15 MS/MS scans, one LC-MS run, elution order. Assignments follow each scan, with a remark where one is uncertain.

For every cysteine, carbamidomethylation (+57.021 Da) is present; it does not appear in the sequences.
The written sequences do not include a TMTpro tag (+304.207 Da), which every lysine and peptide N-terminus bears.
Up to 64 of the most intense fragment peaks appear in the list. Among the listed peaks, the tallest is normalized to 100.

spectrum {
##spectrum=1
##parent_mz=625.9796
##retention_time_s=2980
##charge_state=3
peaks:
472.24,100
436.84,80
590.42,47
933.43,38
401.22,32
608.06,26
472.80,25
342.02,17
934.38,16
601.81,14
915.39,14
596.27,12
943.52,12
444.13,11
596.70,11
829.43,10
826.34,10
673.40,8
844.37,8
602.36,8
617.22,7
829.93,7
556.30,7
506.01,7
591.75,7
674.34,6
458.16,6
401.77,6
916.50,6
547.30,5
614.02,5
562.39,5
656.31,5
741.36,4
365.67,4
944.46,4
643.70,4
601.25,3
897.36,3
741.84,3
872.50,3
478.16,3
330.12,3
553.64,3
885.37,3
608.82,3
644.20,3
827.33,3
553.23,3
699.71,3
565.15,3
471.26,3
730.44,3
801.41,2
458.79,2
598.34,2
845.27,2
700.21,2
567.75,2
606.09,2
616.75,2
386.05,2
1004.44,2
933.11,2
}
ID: ADAPAAAAAPAESTGTEA (confidence 75%); alternatively ADAPAAAAPAAESTGTEA (confidence 15%)
Precursor neutral mass: 1874.917 Da
Identified fragments (top candidate): 478.16 is y5; 565.15 is y6; 933.43 is y10; 1004.44 is y11; 562.39 is b3; 730.44 is b5; 801.41 is b6; 401.22 is b6²⁺; 872.50 is b7; 436.84 is b7²⁺; 943.52 is b8; 472.24 is b8²⁺; 829.43 is b16²⁺; 915.39 is y10-H2O or a8; 934.38 is y10 isotope; 944.46 is b8 isotope

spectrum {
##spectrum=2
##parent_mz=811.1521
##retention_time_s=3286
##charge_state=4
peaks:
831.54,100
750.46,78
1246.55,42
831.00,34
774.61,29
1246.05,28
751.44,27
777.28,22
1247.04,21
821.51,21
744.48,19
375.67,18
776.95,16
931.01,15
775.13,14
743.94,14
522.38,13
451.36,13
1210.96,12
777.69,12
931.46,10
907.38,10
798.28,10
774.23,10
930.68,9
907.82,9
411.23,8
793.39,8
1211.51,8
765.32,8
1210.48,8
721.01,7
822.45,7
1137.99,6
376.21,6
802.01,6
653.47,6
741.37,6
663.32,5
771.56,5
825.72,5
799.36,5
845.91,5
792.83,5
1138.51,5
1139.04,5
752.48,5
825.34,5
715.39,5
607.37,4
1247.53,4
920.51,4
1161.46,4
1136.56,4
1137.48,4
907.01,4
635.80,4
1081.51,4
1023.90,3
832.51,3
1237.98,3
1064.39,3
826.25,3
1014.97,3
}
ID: YDAANHHVISNASCTTNCVAPMAK via the M+1 peak (confidence 95%)
From protein: NAD-dependent glyceraldehyde-3-phosphate dehydrogenase (KY5_1871c, A0A291Q5A1) | Precursor neutral mass: 3240.579 Da (M+1 peak) | Order not fixed by the main ion series: Y1-C18
Identified fragments: 451.36 is y1; 522.38 is y2; 653.47 is y3; 750.46 is y4; 375.67 is y4²⁺; 821.51 is y5; 411.23 is y5²⁺; 920.51 is y6; 774.61 is b18³⁺; 1210.96 is b19²⁺; 1246.55 is b20²⁺; 831.54 is b20³⁺; 907.38 is b22³⁺; 931.01 is b23³⁺; 751.44 is y4 isotope

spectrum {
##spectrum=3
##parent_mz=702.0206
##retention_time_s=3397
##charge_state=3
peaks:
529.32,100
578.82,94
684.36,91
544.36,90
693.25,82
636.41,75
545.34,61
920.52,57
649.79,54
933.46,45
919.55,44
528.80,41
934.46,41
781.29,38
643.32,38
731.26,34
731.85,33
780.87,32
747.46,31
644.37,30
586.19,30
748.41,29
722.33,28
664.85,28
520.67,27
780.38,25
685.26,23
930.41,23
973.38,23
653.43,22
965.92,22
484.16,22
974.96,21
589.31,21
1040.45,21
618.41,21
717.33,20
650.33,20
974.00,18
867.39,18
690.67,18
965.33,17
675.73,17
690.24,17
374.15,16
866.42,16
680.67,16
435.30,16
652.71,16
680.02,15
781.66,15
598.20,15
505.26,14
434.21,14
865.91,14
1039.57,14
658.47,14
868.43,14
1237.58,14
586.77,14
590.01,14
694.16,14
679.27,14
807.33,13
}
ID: AEIEGEMGDSHVGLQAR via the M+1 peak (confidence 99%)
From protein: Protein RecA (recA, A0ABY3WGF8) | Precursor neutral mass: 2103.040 Da (M+1 peak) | Order not fixed by the main ion series: A1-E2, G8-D9, S10-H11, G13-L14, Q15-A16
Identified fragments: 374.15 is y3; 544.36 is y5; 643.32 is y6; 867.39 is y8; 1039.57 is y10; 520.67 is y10²⁺; 586.19 is y11²⁺; 650.33 is y12²⁺; 679.27 is y13²⁺; 505.26 is b2; 618.41 is b3; 747.46 is b4; 933.46 is b6; 731.26 is b11²⁺; 780.87 is b12²⁺; 865.91 is b14²⁺; 965.33 is b16²⁺; 653.43 is b10-H2O²⁺; 920.52 is b15-H2O²⁺; 434.21 is y8²⁺ or y12³⁺

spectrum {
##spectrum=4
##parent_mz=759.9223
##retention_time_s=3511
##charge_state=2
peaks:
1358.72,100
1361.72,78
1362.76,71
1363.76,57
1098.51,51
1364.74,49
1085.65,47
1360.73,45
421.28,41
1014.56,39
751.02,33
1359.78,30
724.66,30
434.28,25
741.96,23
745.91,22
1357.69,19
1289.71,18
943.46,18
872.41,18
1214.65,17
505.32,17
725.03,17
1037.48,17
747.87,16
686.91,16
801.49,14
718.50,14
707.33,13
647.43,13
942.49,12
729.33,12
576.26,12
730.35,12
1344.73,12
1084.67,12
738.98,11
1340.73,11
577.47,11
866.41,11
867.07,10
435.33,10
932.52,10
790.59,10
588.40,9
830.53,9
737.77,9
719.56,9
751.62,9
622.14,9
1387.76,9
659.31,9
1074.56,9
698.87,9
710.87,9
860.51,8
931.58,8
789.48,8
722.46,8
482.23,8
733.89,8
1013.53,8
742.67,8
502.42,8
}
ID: EAAAAAAAAAQ(deam)AAR (confidence 85%)
Precursor mass error: +11.7 ppm | From protein: CHAD domain-containing protein (KY5_3807, A0A291QBJ0) | Precursor neutral mass: 1517.830 Da | Order not fixed by the main ion series: A9-A13
Identified fragments: 588.40 is y6; 659.31 is y7; 801.49 is y9; 872.41 is y10; 943.46 is y11; 1014.56 is y12; 1085.65 is y13; 434.28 is b1; 505.32 is b2; 576.26 is b3; 647.43 is b4; 718.50 is b5; 789.48 is b6; 860.51 is b7; 931.58 is b8; 1344.73 is b13; 751.02 is prec-H2O²⁺

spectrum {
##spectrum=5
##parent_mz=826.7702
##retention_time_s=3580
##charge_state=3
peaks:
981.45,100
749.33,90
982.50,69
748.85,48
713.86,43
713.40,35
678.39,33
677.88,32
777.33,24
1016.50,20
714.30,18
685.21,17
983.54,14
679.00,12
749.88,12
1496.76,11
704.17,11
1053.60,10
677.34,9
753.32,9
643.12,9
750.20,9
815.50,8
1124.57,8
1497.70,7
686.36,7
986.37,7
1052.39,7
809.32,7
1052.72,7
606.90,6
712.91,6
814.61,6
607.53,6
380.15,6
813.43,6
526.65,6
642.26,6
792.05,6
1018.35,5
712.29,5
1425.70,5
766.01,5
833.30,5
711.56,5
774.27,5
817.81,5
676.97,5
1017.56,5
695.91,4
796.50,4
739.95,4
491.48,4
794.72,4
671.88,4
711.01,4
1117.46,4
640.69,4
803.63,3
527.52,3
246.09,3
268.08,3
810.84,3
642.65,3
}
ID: EPEVADAPVAAAAPAQPVGADAR via the M+1 peak (confidence 90%)
From protein: Dihydrolipoamide acetyltransferase component of pyruvate dehydrogenase complex (KY5_4135, A0A291QCG1) | Precursor neutral mass: 2477.289 Da (M+1 peak) | Order not fixed by the main ion series: E1-A7, P8-A11, P14-A15, P17-D21, A22-R23
Identified fragments: 246.09 is y2; 685.21 is y7; 813.43 is y8; 981.45 is y10; 1052.39 is y11; 526.65 is y11²⁺; 1016.50 is b7; 677.88 is b11²⁺; 1425.70 is b12; 713.86 is b12²⁺; 1496.76 is b13; 749.33 is b13²⁺; 815.50 is y18-H2O²⁺; 704.17 is b12-H2O²⁺; 739.95 is b13-H2O²⁺; 686.36 is y7 isotope; 982.50 is y10 isotope; 1017.56 is b7 isotope; 1497.70 is b13 isotope

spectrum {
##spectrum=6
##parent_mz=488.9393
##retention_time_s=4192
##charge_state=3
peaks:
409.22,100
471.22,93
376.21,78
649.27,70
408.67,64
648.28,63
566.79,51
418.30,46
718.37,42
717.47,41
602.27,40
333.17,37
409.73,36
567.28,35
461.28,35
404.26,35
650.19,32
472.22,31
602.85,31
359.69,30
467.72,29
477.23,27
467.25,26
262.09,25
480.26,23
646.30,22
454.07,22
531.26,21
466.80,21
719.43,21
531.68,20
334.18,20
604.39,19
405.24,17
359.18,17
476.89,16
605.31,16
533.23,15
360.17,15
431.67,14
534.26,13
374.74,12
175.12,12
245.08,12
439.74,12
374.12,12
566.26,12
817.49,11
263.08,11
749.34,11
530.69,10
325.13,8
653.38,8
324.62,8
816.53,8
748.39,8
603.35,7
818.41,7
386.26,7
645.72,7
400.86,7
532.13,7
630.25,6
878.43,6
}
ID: AIDLVDEAASR via the M+1 peak (confidence 99%)
From protein: Chaperone protein ClpB (clpB, A0A291QCB4) | Precursor neutral mass: 1463.796 Da (M+1 peak) | Order not fixed by the main ion series: I2-D3
Identified fragments: 175.12 is y1; 262.09 is y2; 333.17 is y3; 404.26 is y4; 533.23 is y5; 648.28 is y6; 325.13 is y6²⁺; 374.12 is y7²⁺; 376.21 is b1; 604.39 is b3; 717.47 is b4; 816.53 is b5; 409.22 is b5²⁺; 531.26 is b7²⁺; 566.79 is b8²⁺; 602.27 is b9²⁺; 245.08 is y2-NH3; 386.26 is y4-H2O; 630.25 is y6-H2O; 461.28 is a2

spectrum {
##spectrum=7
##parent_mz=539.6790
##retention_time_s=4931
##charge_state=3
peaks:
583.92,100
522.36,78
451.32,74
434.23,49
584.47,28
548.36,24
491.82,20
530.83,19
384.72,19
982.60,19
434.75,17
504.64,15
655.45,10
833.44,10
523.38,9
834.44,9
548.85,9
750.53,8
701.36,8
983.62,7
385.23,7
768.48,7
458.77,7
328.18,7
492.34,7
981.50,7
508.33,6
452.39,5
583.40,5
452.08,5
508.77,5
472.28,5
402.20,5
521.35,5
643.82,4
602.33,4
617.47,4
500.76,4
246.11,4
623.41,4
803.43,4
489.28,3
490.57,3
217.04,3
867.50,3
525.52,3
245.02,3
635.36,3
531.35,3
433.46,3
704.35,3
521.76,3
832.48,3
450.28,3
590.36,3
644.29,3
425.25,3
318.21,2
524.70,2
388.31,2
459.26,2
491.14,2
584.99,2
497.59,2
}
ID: PGPVLVDIAK (confidence 99%)
Precursor mass error: -0.4 ppm | Precursor neutral mass: 1616.015 Da | Order not fixed by the main ion series: none
Identified fragments: 451.32 is y1; 522.36 is y2; 635.36 is y3; 531.35 is y7²⁺; 402.20 is b1; 459.26 is b2; 655.45 is b4; 768.48 is b5; 384.72 is b5²⁺; 867.50 is b6; 434.23 is b6²⁺; 982.60 is b7; 491.82 is b7²⁺; 548.36 is b8²⁺; 583.92 is b9²⁺; 617.47 is y3-H2O; 523.38 is y2 isotope; 983.62 is b7 isotope

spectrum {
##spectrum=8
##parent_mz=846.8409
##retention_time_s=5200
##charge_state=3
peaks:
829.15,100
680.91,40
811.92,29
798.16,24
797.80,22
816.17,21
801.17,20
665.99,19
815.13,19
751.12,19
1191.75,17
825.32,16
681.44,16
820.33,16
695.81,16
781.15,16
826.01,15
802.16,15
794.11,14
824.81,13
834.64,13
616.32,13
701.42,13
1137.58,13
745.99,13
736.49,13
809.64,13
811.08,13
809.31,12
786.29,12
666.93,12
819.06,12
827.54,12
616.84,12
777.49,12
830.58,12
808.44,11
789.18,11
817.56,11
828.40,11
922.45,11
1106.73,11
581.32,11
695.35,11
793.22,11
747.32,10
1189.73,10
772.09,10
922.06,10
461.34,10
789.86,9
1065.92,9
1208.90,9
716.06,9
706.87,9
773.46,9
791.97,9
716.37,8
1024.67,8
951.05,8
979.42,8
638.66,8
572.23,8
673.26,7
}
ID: AKIPAAAVAASGLIGGYATAR via the M+1 peak (confidence 99%)
From protein: Arginine/ornithine antiporter ArcD (KY5_3021, A0A291Q8K9) | Precursor neutral mass: 2537.501 Da (M+1 peak) | Order not fixed by the main ion series: A1-V8, A10-I14, Y17-R21
Identified fragments: 581.32 is y5; 695.35 is y7; 665.99 is b8²⁺; 701.42 is b9²⁺; 922.06 is b14²⁺; 979.42 is b16²⁺; 461.34 is b3²⁺ or y9²⁺; 808.44 is y8 or b2; 809.31 is b12²⁺ or y18²⁺

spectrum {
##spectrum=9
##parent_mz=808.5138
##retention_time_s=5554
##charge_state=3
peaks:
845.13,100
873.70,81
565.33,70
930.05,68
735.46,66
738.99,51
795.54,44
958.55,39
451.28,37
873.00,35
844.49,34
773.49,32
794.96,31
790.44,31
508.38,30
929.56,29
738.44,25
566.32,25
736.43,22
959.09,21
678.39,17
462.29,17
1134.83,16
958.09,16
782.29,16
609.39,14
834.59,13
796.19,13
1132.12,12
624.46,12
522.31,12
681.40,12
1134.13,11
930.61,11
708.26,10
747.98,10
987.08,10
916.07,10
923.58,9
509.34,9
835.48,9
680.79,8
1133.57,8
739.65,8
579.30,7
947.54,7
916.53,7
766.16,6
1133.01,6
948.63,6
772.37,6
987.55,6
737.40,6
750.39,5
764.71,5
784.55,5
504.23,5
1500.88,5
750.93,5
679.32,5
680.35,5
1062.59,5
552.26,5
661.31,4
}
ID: KSVPQVLDLVGLGGK via the M+1 peak (confidence 98%)
From protein: Cell division ATP-binding protein FtsE (ftsE, A0A291Q9H3) | Precursor neutral mass: 2422.520 Da (M+1 peak) | Order not fixed by the main ion series: K1-V3, P4-V6
Identified fragments: 451.28 is y1; 508.38 is y2; 565.33 is y3; 678.39 is y4; 735.46 is y5; 834.59 is y6; 947.54 is y7; 1062.59 is y8; 750.39 is y12²⁺; 923.58 is b3; 462.29 is b3²⁺; 624.46 is b6²⁺; 681.40 is b7²⁺; 738.44 is b8²⁺; 794.96 is b9²⁺; 844.49 is b10²⁺; 873.00 is b11²⁺; 930.05 is b12²⁺; 958.55 is b13²⁺; 987.08 is b14²⁺; 661.31 is y4-NH3; 579.30 is y9-H2O²⁺; 509.34 is y2 isotope; 566.32 is y3 isotope; 679.32 is y4 isotope; 736.43 is y5 isotope; 835.48 is y6 isotope

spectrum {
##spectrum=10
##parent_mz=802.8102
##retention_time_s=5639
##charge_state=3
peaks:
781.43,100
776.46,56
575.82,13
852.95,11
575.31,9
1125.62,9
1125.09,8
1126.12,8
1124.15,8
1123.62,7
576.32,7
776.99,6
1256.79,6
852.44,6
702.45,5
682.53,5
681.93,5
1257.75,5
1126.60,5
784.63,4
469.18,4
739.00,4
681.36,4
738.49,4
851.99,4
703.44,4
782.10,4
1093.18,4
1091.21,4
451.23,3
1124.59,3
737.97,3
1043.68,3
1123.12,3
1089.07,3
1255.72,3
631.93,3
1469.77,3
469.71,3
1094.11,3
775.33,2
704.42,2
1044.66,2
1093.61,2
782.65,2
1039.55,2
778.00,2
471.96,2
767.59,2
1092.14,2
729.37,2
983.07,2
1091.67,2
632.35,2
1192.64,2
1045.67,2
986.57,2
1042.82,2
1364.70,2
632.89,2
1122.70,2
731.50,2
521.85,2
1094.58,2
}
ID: EAKPDLVLLDLM(ox)LPGR via the M+2 peak (confidence 40%)
Precursor neutral mass: 2405.409 Da (M+2 peak)
Identified fragments: 702.45 is y6; 1043.68 is y9; 1255.72 is y11; 575.82 is b5²⁺; 631.93 is b6²⁺; 737.97 is b8²⁺; 851.99 is b10²⁺; 1125.62 is y10-NH3; 1044.66 is y9 isotope

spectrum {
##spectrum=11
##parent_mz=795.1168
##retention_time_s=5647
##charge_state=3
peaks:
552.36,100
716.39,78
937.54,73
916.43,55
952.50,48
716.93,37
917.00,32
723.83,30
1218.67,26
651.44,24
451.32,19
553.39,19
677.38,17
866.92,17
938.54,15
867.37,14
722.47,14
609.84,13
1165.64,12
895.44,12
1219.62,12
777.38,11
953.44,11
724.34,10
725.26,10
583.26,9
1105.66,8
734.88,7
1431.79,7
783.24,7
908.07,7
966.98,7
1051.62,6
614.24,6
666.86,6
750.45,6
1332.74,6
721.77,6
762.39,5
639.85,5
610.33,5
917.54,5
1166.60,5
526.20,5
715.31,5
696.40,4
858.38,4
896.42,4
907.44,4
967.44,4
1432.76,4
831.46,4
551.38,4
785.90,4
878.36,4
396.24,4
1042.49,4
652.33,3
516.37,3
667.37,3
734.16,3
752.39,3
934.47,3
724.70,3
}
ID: DGSLLFPAINVN(deam)DAVTK (confidence 95%)
Precursor mass error: -0.3 ppm | From protein: Adenosylhomocysteinase (ahcY, A0A291Q9P7) | Precursor neutral mass: 2382.329 Da | Order not fixed by the main ion series: D1-L4, L5-F6, P7-A8, N12-D13
Identified fragments: 451.32 is y1; 552.36 is y2; 651.44 is y3; 722.47 is y4; 952.50 is y6; 1051.62 is y7; 1165.64 is y8; 583.26 is y8²⁺; 639.85 is y9²⁺; 723.83 is y11²⁺; 677.38 is b4; 937.54 is b6; 1105.66 is b8; 1218.67 is b9; 609.84 is b9²⁺; 1332.74 is b10; 1431.79 is b11; 716.39 is b11²⁺; 831.46 is b13²⁺; 866.92 is b14²⁺; 916.43 is b15²⁺; 966.98 is b16²⁺; 934.47 is y6-H2O; 907.44 is b15-H2O²⁺; 652.33 is y3 isotope; 938.54 is b6 isotope; 953.44 is y6 isotope; 1166.60 is y8 isotope; 1219.62 is b9 isotope; 1432.76 is b11 isotope

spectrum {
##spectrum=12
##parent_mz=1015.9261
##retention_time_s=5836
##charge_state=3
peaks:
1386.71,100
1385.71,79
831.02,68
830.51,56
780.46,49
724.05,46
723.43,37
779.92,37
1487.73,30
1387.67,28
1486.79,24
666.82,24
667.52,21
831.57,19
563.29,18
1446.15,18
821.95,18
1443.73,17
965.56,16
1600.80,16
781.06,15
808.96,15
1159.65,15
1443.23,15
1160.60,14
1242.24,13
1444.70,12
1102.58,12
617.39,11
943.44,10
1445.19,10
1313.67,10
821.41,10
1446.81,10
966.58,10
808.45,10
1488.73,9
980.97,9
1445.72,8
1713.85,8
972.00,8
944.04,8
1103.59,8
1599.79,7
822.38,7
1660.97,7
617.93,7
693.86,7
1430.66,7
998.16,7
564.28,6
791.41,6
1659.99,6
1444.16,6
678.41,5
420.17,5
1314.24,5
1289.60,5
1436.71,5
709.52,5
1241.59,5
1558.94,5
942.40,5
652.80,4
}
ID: DLKPGNVLLTPEGPTLIDFGIAR via the M+1 peak (confidence 98%)
From protein: Putative serine/threonine protein kinase (KY5_5581c, A0A291QFV9) | Precursor neutral mass: 3044.756 Da (M+1 peak) | Order not fixed by the main ion series: L2-K3, P4-N6, P11-E12, P14-L16, F19-R23
Identified fragments: 563.29 is y5; 678.41 is y6; 791.41 is y7; 1102.58 is y10; 1159.65 is y11; 1385.71 is y13; 693.86 is y13²⁺; 1486.79 is y14; 1599.79 is y15; 1313.67 is y22²⁺; 420.17 is b1; 965.56 is b3; 617.39 is b6²⁺; 666.82 is b7²⁺; 723.43 is b8²⁺; 1558.94 is b9; 780.46 is b9²⁺; 1659.99 is b10; 830.51 is b10²⁺; 943.44 is b12²⁺; 972.00 is b13²⁺; 1241.59 is b18²⁺; 564.28 is y5 isotope; 966.58 is b3 isotope; 1103.59 is y10 isotope; 1160.60 is y11 isotope; 1660.97 is b10 isotope

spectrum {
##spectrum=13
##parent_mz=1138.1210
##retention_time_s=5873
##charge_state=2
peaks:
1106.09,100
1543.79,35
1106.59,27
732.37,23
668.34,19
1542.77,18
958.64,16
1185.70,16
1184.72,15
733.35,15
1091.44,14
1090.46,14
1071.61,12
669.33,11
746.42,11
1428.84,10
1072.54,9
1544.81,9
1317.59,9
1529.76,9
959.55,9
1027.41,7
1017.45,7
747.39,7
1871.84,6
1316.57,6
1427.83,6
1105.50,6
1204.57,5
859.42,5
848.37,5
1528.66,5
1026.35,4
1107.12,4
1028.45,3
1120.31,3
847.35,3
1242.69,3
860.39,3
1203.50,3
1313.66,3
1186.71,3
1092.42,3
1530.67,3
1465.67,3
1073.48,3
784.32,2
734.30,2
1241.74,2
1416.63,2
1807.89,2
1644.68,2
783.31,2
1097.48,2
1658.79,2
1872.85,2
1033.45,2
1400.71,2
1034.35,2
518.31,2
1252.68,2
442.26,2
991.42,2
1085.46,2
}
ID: VGGLDLVLIGADDPEAM(ox)LR via the M+1 peak (confidence 99%)
From protein: Putative Adenosine kinase (KY5_2143c, A0A291Q602) | Precursor neutral mass: 2274.227 Da (M+1 peak) | Order not fixed by the main ion series: V1-G3, L4-D5, A11-D12, P14-R19
Identified fragments: 732.37 is y6; 847.35 is y7; 1033.45 is y9; 1090.46 is y10; 1203.50 is y11; 1316.57 is y12; 1528.66 is y14; 518.31 is b3; 746.42 is b5; 859.42 is b6; 958.64 is b7; 1071.61 is b8; 1184.72 is b9; 1241.74 is b10; 1427.83 is b12; 1542.77 is b13; 747.39 is b5 isotope; 860.39 is b6 isotope; 959.55 is b7 isotope; 1072.54 is b8 isotope

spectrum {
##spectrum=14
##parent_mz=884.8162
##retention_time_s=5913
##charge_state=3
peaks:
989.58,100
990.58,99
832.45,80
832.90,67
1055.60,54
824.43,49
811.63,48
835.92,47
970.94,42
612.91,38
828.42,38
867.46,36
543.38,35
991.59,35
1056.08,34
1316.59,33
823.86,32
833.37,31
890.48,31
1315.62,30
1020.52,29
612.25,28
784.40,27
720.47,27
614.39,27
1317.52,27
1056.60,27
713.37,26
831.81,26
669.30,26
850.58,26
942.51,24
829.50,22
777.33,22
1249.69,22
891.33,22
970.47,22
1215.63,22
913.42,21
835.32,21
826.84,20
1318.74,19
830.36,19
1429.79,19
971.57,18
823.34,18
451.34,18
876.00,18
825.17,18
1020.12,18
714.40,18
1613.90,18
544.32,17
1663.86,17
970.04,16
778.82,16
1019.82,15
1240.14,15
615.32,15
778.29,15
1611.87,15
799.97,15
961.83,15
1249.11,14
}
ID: WATGGLVPHLTCLLDVAPEAAR via the M+1 peak (confidence 90%)
From protein: Thymidylate kinase (tmk, A0A291QD58) | Precursor neutral mass: 2651.427 Da (M+1 peak) | Order not fixed by the main ion series: W1-G4, P8-H9, T11-L14, P18-R22
Identified fragments: 543.38 is y5; 614.39 is y6; 713.37 is y7; 828.42 is y8; 1315.62 is y12; 831.81 is y15²⁺; 720.47 is b4; 777.33 is b5; 890.48 is b6; 989.58 is b7; 612.25 is b9²⁺; 970.47 is b15²⁺; 1019.82 is b16²⁺; 829.50 is y8 isotope; 891.33 is b6 isotope

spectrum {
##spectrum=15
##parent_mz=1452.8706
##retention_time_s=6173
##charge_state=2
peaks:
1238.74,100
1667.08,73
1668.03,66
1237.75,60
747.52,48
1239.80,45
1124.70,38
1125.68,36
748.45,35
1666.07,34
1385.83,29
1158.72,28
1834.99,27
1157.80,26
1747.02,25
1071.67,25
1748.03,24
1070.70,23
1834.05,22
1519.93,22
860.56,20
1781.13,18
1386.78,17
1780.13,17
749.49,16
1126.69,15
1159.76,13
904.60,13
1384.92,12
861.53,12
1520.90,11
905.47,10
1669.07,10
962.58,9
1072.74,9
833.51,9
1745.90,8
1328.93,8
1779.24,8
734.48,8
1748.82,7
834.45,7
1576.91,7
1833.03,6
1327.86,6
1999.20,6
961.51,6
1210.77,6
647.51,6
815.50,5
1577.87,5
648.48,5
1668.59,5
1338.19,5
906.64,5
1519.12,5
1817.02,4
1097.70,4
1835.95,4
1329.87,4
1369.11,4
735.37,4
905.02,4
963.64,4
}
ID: TGALSVAGYLPLAGGISPILPAQK via the M+2 peak (confidence 99%)
From protein: Peptidase S8/S53 domain-containing protein (KY5_3092, A0A291Q8I4) | Precursor neutral mass: 2903.727 Da (M+2 peak) | Order not fixed by the main ion series: T1-L4, P11-A13, G15-I16, P18-I19, P21-K24
Identified fragments: 747.52 is y4; 860.56 is y5; 1070.70 is y7; 1157.80 is y8; 1327.86 is y10; 1384.92 is y11; 1666.07 is y14; 1779.24 is y15; 1999.20 is y17; 647.51 is b4; 734.48 is b5; 833.51 is b6; 904.60 is b7; 961.51 is b8; 1124.70 is b9; 1237.75 is b10; 1519.12 is b13; 1745.90 is b16; 1833.03 is b17; 962.58 is y16-H2O²⁺; 815.50 is b6-H2O; 735.37 is b5 isotope; 861.53 is y5 isotope

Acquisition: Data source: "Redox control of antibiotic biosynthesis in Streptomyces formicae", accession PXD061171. Organism of origin: Streptomyces formicae. The enzyme used for digestion was trypsin. Data were collected with CID fragmentation on Orbitrap Eclipse. Fragment tolerance: 0.5 m/z.